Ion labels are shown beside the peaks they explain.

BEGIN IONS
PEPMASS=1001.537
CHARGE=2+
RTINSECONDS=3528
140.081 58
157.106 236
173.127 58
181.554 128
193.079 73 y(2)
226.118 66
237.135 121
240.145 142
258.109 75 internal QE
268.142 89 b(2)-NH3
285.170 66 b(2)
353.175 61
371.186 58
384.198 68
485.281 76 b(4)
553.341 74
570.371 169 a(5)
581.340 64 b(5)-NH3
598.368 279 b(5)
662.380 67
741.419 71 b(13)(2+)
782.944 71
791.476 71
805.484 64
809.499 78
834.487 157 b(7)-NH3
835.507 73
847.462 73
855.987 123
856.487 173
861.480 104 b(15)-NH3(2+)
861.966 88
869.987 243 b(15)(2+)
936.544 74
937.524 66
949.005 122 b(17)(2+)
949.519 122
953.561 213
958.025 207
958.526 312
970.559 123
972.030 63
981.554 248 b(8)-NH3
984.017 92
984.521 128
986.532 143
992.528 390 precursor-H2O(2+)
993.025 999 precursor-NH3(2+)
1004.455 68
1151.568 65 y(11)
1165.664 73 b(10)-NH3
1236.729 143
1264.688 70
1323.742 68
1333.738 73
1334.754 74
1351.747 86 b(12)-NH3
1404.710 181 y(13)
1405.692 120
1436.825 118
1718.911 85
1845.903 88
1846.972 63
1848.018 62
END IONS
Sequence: RQLSLPRFPSVSLQEASS (confidence 90%)
Modifications: none; Formula: C87H144N26O28; Calculated monoisotopic mass: 2001.0643 Da; Explained intensity: 44%; Bond coverage: 8 of 17; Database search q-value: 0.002; Source protein: Proline-rich protein 4 (PRR4, Q16378); Position in protein: 100-117

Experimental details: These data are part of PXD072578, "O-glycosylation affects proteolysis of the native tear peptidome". Sample: Homo sapiens. Endogenous (native) tear fluid peptides were profiled to characterise circulating O-glycopeptides and how O-glycan proximity affects proteolytic cleavage. Tear fluid from two individual donors and one pooled sample was analysed label-free without enzymatic digestion. Conditions of this sample: material: tear fluid; extract: endogenous peptides (10 kDa filtrate). Digestion protocol: none (no protease). How were the spectra acquired? On Orbitrap Eclipse, using HCD.